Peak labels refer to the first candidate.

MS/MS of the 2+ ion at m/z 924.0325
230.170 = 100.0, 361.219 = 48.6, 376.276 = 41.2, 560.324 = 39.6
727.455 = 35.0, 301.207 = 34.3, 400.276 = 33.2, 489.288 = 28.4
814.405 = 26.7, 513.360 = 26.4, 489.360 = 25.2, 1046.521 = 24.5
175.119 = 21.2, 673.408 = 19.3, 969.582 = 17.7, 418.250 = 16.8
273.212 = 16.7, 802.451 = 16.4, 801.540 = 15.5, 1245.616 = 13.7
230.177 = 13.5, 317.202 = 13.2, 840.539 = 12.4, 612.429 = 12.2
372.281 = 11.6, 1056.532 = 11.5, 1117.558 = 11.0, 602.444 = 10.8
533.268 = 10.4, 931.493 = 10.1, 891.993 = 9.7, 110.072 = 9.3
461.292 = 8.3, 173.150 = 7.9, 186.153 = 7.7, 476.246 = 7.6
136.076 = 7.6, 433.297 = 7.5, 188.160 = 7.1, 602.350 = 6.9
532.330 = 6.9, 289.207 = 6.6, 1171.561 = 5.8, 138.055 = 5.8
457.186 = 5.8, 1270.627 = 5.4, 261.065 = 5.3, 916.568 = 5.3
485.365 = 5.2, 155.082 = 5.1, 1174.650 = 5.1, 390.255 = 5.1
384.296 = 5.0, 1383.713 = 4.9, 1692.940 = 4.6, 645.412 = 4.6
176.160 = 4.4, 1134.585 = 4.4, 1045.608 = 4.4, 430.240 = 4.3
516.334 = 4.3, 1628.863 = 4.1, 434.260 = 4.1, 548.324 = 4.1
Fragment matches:
- 376.276: y1
- 489.360: y2
- 602.444: y3
- 801.540: y5
- 916.568: y6
- 1045.608: y7
- 1174.650: y8
- 317.202: b1
- 418.250: b2
- 489.288: b3
- 560.324: b4
- 673.408: b5
- 802.451: b6
- 931.493: b7
- 1046.521: b8
- 1117.558: b9
- 1245.616: b10
- 289.207: a1
- 390.255: a2
- 461.292: a3
- 532.330: a4
- 645.412: a5
- 230.170: intact tag
Putative IDs:
* (tmt)-STAALEEDAQILK(tmt): near certain, 99%
Calculated monoisotopic mass: 1846.0453 Da; Error: +2.8 ppm; Share of listed intensity explained: 47%; Bonds covered: 12 of 12; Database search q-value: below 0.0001
Probably co-isolated: (tmt)-AVLVDLEPGTM(ox)DSVR, 2+, precursor 923.99. Ions: y1 175.119, y3 361.219, b2 400.276, y4 476.246, b3 513.360, b4 612.429, b5 727.455, b6 840.539, b7 969.582

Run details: The sample derives from Homo sapiens. Conditions of this sample: run type: fraction series; material: cells; fraction: 3. Enzymatic digestion was performed using trypsin. The fragmentation method was HCD, and the measurements were made on Q Exactive HF.